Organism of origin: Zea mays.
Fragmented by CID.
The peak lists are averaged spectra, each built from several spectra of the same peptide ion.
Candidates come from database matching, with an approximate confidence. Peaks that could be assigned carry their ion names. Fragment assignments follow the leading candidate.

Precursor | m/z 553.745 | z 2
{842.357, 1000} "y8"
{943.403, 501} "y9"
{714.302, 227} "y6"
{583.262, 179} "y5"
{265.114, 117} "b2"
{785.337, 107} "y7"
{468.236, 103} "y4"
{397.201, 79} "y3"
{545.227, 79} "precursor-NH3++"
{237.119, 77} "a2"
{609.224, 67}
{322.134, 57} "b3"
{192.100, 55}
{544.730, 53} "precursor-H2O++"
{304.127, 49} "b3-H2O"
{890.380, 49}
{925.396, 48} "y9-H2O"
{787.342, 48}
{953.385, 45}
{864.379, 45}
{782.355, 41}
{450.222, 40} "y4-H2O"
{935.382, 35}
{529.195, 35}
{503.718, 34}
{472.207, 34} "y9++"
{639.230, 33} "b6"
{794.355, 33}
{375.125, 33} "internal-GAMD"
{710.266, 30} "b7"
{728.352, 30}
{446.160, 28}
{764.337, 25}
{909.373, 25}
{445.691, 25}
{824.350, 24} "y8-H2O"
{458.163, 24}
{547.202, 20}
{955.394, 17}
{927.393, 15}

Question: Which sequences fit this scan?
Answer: YTGAMDAYSK - high, 99%